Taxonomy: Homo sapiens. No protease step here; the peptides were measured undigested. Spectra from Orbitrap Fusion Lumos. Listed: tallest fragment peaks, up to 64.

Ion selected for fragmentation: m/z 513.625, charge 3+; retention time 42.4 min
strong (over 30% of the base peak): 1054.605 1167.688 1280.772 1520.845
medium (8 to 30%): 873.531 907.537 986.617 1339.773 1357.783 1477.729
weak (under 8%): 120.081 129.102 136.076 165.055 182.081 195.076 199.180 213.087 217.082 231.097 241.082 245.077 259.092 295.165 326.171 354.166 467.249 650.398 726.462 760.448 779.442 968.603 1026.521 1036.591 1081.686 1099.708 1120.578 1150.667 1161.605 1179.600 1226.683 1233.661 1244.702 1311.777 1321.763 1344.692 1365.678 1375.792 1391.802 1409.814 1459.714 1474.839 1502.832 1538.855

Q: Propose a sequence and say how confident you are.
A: EEILFKERAKLY
Confidence: 0.99

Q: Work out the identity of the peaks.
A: y9 (1167.69) | y8 (1054.61) | y10 (1280.77) | b11 (1357.78) | y7 (907.54) | b11-H2O (1339.77) | b10-H2O (1226.68) | y1 (182.08) | parent (1538.86) | y11 (1409.81) | immonium Y (136.08) | b2 (259.09) | a2 (231.10) | y11-H2O (1391.80) | b3-H2O (354.17) | b2-H2O (241.08) | y6 (779.44) | y2 (295.17) | b10 (1244.70) | b4-H2O (467.25) | y9-NH3 (1150.67) | y8-H2O (1036.59) | y5 (650.40) | immonium F (120.08)

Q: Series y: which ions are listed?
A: y1, y2, y5, y6, y7, y8, y9, y10 and y11.

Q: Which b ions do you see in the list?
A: b2, b10 and b11.

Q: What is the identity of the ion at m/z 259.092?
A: The peak at m/z 259.092 comes from b2, that is, the first 2 residues (EE), charge 1+.